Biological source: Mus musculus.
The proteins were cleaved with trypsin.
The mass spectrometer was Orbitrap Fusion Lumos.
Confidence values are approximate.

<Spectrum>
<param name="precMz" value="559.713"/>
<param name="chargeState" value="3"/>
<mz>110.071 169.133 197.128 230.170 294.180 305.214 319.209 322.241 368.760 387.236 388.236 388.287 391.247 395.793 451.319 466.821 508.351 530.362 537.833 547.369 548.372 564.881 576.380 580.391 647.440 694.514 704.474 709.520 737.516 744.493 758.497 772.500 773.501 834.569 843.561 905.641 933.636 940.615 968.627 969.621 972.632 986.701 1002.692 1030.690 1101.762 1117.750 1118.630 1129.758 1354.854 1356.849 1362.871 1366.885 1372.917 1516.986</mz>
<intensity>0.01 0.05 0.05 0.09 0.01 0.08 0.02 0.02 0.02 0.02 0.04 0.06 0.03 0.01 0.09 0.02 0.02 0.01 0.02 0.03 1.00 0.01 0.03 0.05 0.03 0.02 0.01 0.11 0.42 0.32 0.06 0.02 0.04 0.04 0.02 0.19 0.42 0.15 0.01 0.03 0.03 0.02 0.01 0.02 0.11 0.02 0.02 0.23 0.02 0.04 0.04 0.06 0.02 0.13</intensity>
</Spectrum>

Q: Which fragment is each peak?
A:
m/z 451.319: y1
m/z 548.372: y2
m/z 647.440: y3
m/z 744.493: y4
m/z 843.561: y5
m/z 940.615: y6
m/z 737.516: b1
m/z 834.569: b2
m/z 933.636: b3
m/z 1030.690: b4
m/z 1129.758: b5
m/z 530.362: y2-H2O
m/z 709.520: a1
m/z 905.641: a3
m/z 1002.692: a4
m/z 1101.762: a5
m/z 169.133: int. PV-CO
m/z 197.128: int. PV
m/z 294.180: int. PVP
m/z 305.214: intact tag

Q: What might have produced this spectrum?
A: (+304.21)-K(+304.21)PVPVPK(+304.21) - 0.99

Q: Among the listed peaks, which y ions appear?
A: y1, y2, y3, y4, y5 and y6.